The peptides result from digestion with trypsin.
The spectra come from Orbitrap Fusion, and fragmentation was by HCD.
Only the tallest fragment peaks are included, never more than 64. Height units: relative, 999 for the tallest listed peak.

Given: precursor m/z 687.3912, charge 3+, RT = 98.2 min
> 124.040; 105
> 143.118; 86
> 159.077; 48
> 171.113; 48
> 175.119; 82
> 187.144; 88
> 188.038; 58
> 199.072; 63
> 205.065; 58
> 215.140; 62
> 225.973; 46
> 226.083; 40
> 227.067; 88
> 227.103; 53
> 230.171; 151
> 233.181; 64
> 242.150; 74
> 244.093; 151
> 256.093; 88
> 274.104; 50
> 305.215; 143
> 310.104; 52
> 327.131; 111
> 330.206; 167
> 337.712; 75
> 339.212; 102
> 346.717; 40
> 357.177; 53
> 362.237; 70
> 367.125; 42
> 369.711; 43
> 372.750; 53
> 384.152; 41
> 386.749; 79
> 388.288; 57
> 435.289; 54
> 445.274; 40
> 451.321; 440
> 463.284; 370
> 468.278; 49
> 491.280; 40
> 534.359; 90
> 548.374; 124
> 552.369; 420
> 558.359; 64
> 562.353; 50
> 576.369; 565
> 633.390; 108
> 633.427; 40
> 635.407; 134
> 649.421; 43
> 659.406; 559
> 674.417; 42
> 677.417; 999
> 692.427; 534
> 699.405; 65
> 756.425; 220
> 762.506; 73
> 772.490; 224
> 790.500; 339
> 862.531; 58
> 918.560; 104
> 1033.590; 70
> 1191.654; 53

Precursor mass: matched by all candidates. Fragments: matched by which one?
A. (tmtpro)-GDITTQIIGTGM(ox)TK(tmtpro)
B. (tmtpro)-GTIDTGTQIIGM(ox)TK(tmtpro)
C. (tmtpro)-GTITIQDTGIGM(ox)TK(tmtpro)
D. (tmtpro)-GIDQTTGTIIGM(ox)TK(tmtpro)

Which one? C, (tmtpro)-GTITIQDTGIGM(ox)TK(tmtpro). b and y ion matches: 6 for A, 8 for B, 12 for C and 6 for D.

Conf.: 99%
Explained peaks: b4+ 677.42; b3+ 576.37; b4-H2O+ 659.41; y4-CH4SO+ 692.43; y1+ 451.32; y2+ 552.37; b2+ 463.28; b5+ 790.50; b5-H2O+ 772.49; y4+ 756.43; int. QD 244.09; tag ion 305.22; y3-CH4SO+ 635.41; a3+ 548.37; b6+ 918.56; y2-H2O+ 534.36; int. DTG-H2O 256.09; int. TI-CO 187.14; int. GI-CO 143.12; int. IQ 242.15; a5+ 762.51; b1+ 362.24; b7+ 1033.59; y3+ 699.41; b3-H2O+ 558.36; int. TI 215.14; int. GM(ox) 205.07; y6-CH4SO+ 862.53; a2+ 435.29; int. IQD 357.18; b9+ 1191.65; int. DTG 274.10; int. TG 159.08; int. GI 171.11; y4-H2O++ 369.71; a4+ 649.42; b2-H2O+ 445.27